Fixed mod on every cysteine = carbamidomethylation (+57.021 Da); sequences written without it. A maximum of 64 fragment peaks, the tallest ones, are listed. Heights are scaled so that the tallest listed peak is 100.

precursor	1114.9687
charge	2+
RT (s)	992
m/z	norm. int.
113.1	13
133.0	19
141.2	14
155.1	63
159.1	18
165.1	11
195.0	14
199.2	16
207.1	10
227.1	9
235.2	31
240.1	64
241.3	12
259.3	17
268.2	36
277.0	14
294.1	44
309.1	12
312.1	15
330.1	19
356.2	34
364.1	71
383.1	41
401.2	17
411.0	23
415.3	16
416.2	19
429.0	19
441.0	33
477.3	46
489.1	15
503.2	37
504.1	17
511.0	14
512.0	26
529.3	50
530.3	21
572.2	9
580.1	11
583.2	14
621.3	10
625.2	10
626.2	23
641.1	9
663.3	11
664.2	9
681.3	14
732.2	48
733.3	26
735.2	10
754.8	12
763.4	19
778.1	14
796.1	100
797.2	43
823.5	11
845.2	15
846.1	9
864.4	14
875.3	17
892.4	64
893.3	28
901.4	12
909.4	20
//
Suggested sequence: (pyro)-QMSVPGIFNPHEIPEEM(ox)CD
How sure: 90%
PTMs: cyclisation to pyroglutamate on the N-terminus and oxidation on M17
Chemical formula: C95H141N23O33S3
Monoisotopic mass: 2227.9224 Da
Precursor error: +0.2 ppm
Intensity explained: 23%
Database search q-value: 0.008
Residues the ladder does not order: Q1-S3, P5-G6, I7-E12, P14-E16, C18-D19
Ion assignments: 294.1 y_2, 312.1 b_3-H2O, 330.1 b_3, 401.2 a_4, 411.0 b_4-H2O, 429.0 b_4, 441.0 y_3, 583.2 b_6, 796.1 y_6, 797.2 y_6+i, 909.4 y_7

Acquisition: The proteins underwent trypsin digestion. The measurements were made on Orbitrap Fusion Lumos. MS2 resolution: low (0.5 m/z tolerance).